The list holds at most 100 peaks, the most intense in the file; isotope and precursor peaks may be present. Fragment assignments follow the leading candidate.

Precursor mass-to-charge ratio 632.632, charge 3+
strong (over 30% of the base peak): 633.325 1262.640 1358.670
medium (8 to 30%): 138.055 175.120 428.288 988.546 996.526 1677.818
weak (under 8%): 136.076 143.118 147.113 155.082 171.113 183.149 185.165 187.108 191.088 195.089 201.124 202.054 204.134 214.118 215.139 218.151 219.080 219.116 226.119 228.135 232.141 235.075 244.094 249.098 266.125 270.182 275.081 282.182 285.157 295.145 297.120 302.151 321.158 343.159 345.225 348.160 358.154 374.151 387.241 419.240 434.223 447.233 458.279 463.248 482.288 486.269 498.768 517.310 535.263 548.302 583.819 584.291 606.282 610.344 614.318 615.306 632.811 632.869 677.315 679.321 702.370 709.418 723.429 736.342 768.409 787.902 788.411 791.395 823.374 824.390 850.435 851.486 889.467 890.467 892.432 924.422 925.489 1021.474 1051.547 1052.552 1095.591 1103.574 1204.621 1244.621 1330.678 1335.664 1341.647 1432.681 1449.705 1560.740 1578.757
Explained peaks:
mz,ion
175.120,y_1
232.141,y_2
345.225,y_3
482.288,y_4
610.344,y_5
723.429,y_6
851.486,y_7
988.546,y_8
1103.574,y_9
1204.621,y_10
1335.664,y_11
1449.705,y_12
1578.757,y_13
1677.818,y_14
219.080,b_2
1432.681,y_12-NH3
1560.740,y_13-H2O
155.082,b_2-CH4SO
191.088,a_2
343.159,internal VEN
Candidate: AM(ox)VENMTDHQIQHLGR
Confidence: very high, 99%
Modified residues: oxidation on M2; Calculated monoisotopic mass: 1894.8778 Da; Share of listed intensity explained: 20%; Backbone bonds with an ion: 14 of 15; Protein match: Pyruvate dehydrogenase E1 component (aceE1, A0ABY3Z6V9); Residues: 361-376; Protein's organism: Streptomyces rimosus; Neutral mass: 1894.874 Da

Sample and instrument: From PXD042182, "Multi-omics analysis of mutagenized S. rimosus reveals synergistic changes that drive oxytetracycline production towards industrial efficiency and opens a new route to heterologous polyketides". Sample: Streptomyces rimosus subsp. rimosus. The sample: material: cells. The digest was prepared with trypsin. The instrument in this experiment was Q Exactive HF. The peak lists were processed by MaxQuant, which moves fragments of known charge to their 1+ m/z.